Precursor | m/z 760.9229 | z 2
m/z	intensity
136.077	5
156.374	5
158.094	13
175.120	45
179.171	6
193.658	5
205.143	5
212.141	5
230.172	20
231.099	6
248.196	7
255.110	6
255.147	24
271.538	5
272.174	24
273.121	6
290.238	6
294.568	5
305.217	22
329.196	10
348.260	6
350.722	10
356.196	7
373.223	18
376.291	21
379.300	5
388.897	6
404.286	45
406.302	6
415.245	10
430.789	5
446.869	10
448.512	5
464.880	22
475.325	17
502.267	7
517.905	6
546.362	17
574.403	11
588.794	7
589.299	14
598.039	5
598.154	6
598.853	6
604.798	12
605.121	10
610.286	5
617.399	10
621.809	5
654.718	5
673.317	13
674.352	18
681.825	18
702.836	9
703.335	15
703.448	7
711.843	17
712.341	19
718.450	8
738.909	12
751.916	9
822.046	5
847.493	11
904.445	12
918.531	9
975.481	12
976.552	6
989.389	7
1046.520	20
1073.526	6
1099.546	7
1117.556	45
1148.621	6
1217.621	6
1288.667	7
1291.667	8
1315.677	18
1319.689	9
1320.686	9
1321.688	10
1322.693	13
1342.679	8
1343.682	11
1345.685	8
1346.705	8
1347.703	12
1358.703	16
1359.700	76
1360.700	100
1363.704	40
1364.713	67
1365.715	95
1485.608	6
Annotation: y1 = 175.120; y11 = 1117.556; b1 = 404.286; y2 = 272.174; y2-NH3 = 255.147; whole tag = 305.217; a1 = 376.291; y10 = 1046.520; y6 = 674.352; y3 = 373.223; b3 = 546.362; b2 = 475.325; y1-NH3 = 158.094; y8 = 904.445; y9 = 975.481; b6 = 847.493; b4 = 617.399; precursor-H2O++ = 751.916; b7 = 918.531; b5 = 718.450; y3-NH3 = 356.196; y4 = 502.267; y11-H2O = 1099.546; b9 = 1148.621
Possible sequences: {"[TMTpro]-VAAATEATETPR": "firm, 99%"}
Chemical formula: C58[13C]7H110N16[15N]2O23
Monoisotopic mass: 1519.8167 Da
Explained intensity: 31%
From protein: Armadillo repeat-containing X-linked protein 2 (Armcx2, Q6A058)
Location: 362-373
Taxon: Mus musculus
Measured neutral mass: 1519.831 Da
Order not fixed by the main ion series: none

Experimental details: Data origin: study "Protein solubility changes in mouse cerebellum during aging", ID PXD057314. In terms of species, the sample is from Mus musculus. Cleaved with trypsin. Fragmentation was carried out by HCD, with Orbitrap Exploris 480 as the instrument.